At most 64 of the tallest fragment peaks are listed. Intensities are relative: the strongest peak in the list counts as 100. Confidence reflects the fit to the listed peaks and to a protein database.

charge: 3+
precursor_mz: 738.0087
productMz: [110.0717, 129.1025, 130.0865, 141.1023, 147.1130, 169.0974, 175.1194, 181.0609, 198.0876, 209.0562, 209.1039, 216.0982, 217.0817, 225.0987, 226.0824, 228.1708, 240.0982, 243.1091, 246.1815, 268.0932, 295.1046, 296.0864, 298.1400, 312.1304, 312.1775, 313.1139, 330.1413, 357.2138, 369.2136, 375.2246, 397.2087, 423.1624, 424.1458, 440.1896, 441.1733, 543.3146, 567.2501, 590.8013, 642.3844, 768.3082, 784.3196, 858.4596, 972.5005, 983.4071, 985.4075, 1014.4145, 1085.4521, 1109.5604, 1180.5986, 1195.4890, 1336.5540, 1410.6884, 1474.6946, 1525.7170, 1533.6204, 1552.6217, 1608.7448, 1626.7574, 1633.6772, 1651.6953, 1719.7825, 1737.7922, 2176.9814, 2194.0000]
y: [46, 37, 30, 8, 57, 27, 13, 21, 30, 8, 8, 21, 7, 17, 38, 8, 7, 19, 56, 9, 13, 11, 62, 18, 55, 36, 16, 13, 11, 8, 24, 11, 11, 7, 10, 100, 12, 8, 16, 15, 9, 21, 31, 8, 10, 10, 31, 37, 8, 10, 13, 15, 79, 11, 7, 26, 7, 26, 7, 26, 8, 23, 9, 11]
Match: QNSQQTDTEAHNSEVPAEVK, almost certain
Modified residues: none
Formula: C89H142N28O38
Calculated monoisotopic mass: 2211.0040 Da
Bonds covered: 14 of 19
Protein: SFRICE_003467 (SFRICE_003467, A0A2H1V266)
Residues: 267-286
Taxon: Spodoptera frugiperda
Neutral mass: 2211.004 Da
Interpreted peaks: 110.0717 imm. H | 129.1025 y1-H2O | 130.0865 y1-NH3 | 141.1023 internal PA-CO | 147.1130 y1 | 169.0974 internal PA | 198.0876 internal SQ-H2O | 209.1039 internal AH | 216.0982 internal SQ | 217.0817 internal TD | 225.0987 b2-H2O | 226.0824 b2-NH3 | 228.1708 y2-H2O | 243.1091 b2 | 246.1815 y2 | 298.1400 internal PAE | 312.1304 b3-H2O | 313.1139 b3-NH3 | 330.1413 b3 | 357.2138 y3-H2O | 375.2246 y3 | 397.2087 internal EVPA | 440.1896 b4-H2O | 441.1733 b4-NH3 | 543.3146 y5 | 590.8013 y11++ | 642.3844 y6 | 784.3196 b7-H2O | 858.4596 y8 | 972.5005 y9 | 1014.4145 b9-H2O | 1085.4521 b10-H2O | 1109.5604 y10 | 1180.5986 y11 | 1336.5540 b12-H2O | 1410.6884 y13 | 1525.7170 y14 | 1552.6217 b14-H2O | 1608.7448 y15-H2O | 1626.7574 y15 | 1651.6953 b15-H2O | 1737.7922 y16-NH3

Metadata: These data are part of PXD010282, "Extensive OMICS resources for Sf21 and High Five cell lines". The study's record names Spodoptera frugiperda and Trichoplusia ni. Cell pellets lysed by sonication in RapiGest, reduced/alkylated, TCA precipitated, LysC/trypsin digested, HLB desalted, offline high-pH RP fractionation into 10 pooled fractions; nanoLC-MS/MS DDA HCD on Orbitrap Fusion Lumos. Conditions of this sample: strain: Sf21; material: cells; extract: tryptic peptides, high pH reversed-phase prefractionated; method: MaxQuant Andromeda peak list, HCD FTMS. Proteins were proteolysed with trypsin. The software merged each recognised isotope cluster into one peak at charge 1.